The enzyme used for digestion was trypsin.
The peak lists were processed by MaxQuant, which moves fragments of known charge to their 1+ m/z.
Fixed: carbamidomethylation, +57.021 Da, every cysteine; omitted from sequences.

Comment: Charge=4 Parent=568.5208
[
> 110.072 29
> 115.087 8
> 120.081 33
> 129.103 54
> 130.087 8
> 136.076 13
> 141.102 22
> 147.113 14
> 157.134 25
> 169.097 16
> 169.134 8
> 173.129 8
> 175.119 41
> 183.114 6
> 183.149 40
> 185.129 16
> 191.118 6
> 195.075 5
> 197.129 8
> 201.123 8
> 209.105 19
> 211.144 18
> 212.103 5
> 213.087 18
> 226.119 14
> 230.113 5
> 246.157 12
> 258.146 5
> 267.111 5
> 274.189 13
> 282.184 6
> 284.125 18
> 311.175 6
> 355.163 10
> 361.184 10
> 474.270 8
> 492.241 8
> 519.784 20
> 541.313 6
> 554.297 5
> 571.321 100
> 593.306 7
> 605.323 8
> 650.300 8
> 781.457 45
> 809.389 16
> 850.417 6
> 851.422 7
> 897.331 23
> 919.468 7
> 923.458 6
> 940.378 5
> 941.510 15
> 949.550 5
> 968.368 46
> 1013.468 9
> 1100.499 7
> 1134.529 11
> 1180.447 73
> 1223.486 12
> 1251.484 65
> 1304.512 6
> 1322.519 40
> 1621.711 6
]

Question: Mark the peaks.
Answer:
| m/z | ion |
|---|---|
| 110.072 | imm. H |
| 120.081 | imm. F |
| 141.102 | internal AP-28 |
| 157.134 | internal LA-28 |
| 169.097 | internal AP |
| 175.119 | y1 |
| 183.149 | internal PL-28 |
| 185.129 | internal LA |
| 209.105 | b2 |
| 211.144 | internal PL |
| 213.087 | internal PD |
| 267.111 | internal HE |
| 282.184 | internal APL |
| 284.125 | internal DAP |
| 355.163 | internal APDA |
| 361.184 | y3 |
| 474.270 | y4 |
| 554.297 | y5-17 |
| 571.321 | y5 |
| 781.457 | y7 |
| 897.331 | b7 |
| 940.378 | a8 |
| 949.550 | y9 |
| 968.368 | b8 |
| 1180.447 | b10 |
| 1223.486 | a11 |
| 1251.484 | b11 |
| 1304.512 | b12-18 |
| 1322.519 | b12 |

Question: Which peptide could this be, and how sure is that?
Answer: AHCFHEDAPDAAPAPLPLADR (confidence 99%)

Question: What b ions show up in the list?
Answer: b2, b7, b8, b10, b11 and b12.

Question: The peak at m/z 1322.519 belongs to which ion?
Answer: You are looking at b12 at m/z 1322.519, which corresponds to the first 12 residues (AHCFHEDAPDAA), charge 1+.

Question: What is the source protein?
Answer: SFRICE_002963 (SFRICE_002963, A0A2H1W5A0, Spodoptera frugiperda), residues 425 to 445 (not unique: other genes encoding it, 1).